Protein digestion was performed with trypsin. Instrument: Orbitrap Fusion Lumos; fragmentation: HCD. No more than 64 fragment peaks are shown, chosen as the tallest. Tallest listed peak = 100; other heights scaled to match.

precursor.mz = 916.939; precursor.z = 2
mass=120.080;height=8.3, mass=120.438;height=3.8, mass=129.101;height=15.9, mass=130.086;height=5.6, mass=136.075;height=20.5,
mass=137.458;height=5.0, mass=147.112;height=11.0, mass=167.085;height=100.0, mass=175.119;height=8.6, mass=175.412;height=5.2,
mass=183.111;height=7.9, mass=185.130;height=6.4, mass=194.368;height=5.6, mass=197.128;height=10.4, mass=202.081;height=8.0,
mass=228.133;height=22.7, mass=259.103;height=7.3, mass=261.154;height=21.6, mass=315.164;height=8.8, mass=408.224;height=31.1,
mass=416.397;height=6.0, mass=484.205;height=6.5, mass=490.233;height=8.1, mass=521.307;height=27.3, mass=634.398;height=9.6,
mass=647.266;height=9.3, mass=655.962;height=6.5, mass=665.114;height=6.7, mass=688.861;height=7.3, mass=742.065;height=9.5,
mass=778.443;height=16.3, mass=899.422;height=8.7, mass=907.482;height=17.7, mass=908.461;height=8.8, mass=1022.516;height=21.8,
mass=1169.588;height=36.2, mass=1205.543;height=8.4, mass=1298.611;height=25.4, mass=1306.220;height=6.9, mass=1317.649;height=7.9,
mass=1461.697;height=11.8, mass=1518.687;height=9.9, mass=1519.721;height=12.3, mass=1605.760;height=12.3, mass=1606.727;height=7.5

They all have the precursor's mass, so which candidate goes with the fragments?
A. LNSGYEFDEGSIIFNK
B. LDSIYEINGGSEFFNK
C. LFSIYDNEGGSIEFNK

A, sequence LNSGYEFDEGSIIFNK. b and y ion matches: 15 for A, 3 for B and 3 for C.

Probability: 0.99
Explained peaks: 147.112 is y1, 261.154 is y2, 408.224 is y3, 521.307 is y4, 634.398 is y5, 778.443 is y7, 907.482 is y8, 1022.516 is y9, 1169.588 is y10, 1298.611 is y11, 1461.697 is y12, 1518.687 is y13, 1605.760 is y14, 228.133 is b2, 315.164 is b3, 129.101 is y1-18, 130.086 is y1-17, 647.266 is b6-17, 202.081 is internal NS, 259.103 is internal NSG, 120.080 is F immonium, 136.075 is Y immonium